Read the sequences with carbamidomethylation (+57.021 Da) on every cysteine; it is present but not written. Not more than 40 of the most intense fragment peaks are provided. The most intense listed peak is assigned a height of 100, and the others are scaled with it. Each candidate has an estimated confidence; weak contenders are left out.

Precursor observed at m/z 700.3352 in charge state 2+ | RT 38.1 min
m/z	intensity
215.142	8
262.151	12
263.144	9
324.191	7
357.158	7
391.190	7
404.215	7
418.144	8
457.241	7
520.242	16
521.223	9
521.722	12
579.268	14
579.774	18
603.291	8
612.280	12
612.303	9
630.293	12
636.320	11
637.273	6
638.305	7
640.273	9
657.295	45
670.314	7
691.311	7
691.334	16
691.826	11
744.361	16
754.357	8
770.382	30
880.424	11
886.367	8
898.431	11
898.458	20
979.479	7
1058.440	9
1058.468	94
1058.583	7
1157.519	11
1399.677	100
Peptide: ELVCQIHEESR, probability 0.99
PTMs: only the fixed ones
Calculated monoisotopic mass: 1398.6562 Da
Precursor error: -0.2 ppm
Explained intensity: 56%
Bonds covered: 8 of 10
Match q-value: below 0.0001
Fragment annotation:
215.142	8	a2
262.151	12	y2
263.144	9	?
324.191	7	b3-H2O
357.158	7	?
391.190	7	y3
404.215	7	?
418.144	8	?
457.241	7	?
520.242	16	y4
521.223	9	y8-NH3++
521.722	12	?
579.268	14	y9++
579.774	18	y9++ isotope
603.291	8	?
612.280	12	b5-H2O
612.303	9	?
630.293	12	b5
636.320	11	?
637.273	6	?
638.305	7	?
640.273	9	y5-NH3
657.295	45	y5
670.314	7	?
691.311	7	?
691.334	16	parent-H2O++
691.826	11	parent-NH3++
744.361	16	?
754.357	8	?
770.382	30	y6
880.424	11	b7
886.367	8	?
898.431	11	y7
898.458	20	?
979.479	7	?
1058.440	9	?
1058.468	94	y8
1058.583	7	?
1157.519	11	y9
1399.677	100	?

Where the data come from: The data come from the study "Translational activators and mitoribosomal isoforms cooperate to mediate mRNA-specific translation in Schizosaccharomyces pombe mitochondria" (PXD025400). Biological source: Schizosaccharomyces pombe 927. Recorded for this sample: material: mitochondria; extract: anti-cMyc immunoprecipitate. Proteolysis was carried out with trypsin. The mass spectrometer was timsTOF Pro.